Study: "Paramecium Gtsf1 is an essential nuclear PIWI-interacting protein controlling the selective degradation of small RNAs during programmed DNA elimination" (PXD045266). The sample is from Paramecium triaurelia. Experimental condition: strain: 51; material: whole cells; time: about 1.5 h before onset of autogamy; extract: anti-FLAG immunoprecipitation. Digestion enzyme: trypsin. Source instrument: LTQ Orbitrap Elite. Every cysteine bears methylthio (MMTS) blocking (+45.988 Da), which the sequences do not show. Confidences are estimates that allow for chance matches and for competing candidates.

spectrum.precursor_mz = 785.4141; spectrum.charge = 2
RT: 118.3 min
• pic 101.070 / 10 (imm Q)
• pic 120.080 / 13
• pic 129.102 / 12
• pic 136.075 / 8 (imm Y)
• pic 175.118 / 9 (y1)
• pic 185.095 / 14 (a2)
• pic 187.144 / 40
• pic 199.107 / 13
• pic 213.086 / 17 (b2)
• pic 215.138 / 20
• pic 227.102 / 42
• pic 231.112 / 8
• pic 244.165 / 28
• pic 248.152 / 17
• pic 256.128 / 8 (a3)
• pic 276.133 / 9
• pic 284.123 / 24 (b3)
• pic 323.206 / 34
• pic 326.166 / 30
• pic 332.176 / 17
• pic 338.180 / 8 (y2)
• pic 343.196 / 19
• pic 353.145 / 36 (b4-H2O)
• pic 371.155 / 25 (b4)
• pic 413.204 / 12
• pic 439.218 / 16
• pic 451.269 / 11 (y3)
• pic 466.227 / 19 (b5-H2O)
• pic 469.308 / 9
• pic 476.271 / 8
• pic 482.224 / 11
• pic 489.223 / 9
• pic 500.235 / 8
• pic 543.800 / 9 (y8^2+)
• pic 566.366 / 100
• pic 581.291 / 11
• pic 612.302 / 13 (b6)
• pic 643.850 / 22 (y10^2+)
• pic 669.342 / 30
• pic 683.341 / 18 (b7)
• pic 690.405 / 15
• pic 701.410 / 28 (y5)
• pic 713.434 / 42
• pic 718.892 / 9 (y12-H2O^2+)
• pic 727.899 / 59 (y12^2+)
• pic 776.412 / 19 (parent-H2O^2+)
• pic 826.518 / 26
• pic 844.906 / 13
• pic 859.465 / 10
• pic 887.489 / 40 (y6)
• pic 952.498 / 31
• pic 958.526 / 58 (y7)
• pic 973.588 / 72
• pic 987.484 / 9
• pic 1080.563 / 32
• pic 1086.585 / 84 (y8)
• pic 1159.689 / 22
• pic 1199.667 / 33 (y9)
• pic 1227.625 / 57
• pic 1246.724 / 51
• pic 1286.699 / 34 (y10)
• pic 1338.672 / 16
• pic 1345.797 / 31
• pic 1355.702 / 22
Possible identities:
  DPASIQAWHLLYR | 0.99
PTMs: none
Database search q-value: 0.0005
Protein: Uncharacterized protein (POCTA_138.1.T0030431, A0A8S1RZB4)
Peptide ends: one end was not made by the enzyme
Order not shown by the fragments: H9-L10